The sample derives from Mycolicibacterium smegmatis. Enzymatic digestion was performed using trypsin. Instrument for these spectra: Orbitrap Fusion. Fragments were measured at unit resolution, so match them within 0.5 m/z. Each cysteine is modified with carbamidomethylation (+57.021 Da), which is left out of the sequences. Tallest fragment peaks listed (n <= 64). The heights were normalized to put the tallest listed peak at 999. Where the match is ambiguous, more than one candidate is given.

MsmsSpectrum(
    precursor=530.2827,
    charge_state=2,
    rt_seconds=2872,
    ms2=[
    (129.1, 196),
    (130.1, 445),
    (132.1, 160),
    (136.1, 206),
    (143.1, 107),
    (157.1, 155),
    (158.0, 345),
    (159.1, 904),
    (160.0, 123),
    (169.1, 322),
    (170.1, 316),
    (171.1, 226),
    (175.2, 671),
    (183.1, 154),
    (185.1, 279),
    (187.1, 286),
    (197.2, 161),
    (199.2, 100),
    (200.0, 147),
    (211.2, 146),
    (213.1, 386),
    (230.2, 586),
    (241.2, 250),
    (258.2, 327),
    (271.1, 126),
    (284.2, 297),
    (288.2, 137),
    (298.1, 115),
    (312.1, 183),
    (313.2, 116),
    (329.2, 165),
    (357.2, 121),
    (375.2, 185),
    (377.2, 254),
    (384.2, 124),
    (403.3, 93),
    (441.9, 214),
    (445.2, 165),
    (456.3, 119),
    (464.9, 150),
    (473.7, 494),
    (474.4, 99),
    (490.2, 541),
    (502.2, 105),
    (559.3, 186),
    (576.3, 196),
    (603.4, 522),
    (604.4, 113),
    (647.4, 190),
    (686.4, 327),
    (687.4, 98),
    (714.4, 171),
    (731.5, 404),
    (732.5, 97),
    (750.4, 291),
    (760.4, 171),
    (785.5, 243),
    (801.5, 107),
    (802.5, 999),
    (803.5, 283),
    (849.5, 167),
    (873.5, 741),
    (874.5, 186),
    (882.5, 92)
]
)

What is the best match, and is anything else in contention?
WAAQIISDR
Match confidence: very high, 99%

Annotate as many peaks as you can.
y1-H2O 157.1
y1 175.2
a2 230.2
b2 258.2
b3 329.2
y3 377.2
y4 490.2
y5 603.4
y5 isotope 604.4
y6-NH3 714.4
y6 731.5
y6 isotope 732.5
y7-NH3 785.5
y7 802.5
y7 isotope 803.5
y8 873.5
y8 isotope 874.5

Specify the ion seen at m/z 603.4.
The ion at m/z 603.4 is y5, corresponding to the last 5 residues (IISDR), charge 1+.

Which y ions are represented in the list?
y1, y3, y4, y5, y6, y7 and y8.